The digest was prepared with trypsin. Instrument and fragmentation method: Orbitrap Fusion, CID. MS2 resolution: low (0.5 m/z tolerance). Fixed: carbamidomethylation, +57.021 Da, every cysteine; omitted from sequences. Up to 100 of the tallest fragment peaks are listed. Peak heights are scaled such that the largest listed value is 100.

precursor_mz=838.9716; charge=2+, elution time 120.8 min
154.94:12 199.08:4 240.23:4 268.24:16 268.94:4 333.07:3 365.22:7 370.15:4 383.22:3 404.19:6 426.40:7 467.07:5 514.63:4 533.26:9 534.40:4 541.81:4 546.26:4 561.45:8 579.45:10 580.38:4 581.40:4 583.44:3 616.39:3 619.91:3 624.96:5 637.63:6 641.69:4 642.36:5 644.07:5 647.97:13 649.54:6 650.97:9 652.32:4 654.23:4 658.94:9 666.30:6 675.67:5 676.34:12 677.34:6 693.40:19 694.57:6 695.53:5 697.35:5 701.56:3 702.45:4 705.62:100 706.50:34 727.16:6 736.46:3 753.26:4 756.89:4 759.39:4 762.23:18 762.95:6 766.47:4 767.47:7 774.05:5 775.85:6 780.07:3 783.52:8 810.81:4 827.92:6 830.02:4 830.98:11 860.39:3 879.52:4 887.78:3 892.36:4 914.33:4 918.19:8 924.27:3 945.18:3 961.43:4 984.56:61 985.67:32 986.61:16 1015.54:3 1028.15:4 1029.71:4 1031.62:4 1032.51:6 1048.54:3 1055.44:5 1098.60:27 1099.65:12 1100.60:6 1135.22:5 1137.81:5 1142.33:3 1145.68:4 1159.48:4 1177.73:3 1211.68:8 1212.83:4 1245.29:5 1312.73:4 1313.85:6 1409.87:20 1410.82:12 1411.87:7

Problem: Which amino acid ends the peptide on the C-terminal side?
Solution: Lysine [K].

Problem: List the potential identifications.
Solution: PGLPTLNPQLLEAWK 99%

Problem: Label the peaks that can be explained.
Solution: b2 at 154.94; a3 at 240.23; b3 at 268.24; b4 at 365.22; y3 at 404.19; y4 at 533.26; y4 iso1 at 534.40; b6-H2O at 561.45; b6 at 579.45; b6 iso1 at 580.38; y11-H2O++ at 647.97; b7-NH3 at 676.34; b7-NH3 iso1 at 677.34; b7 at 693.40; b7 iso1 at 694.57; y12++ at 705.62; y6 at 759.39; y13++ at 762.23; parent-H2O++ at 830.02; y8 at 984.56; y8 iso1 at 985.67; b10 at 1031.62; y9 at 1098.60; y9 iso1 at 1099.65; y10 at 1211.68; y10 iso1 at 1212.83; y11 at 1312.73; y12 at 1409.87; y12 iso1 at 1410.82

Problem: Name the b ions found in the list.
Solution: b2, b3, b4, b6, b7 and b10.

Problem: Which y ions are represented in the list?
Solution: y3, y4, y6, y8, y9, y10, y11, y12 and y13.

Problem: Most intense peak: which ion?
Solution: At m/z 705.62: y12++, corresponding to the last 12 residues (PTLNPQLLEAWK), charge 2+.

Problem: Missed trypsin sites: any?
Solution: The peptide contains none.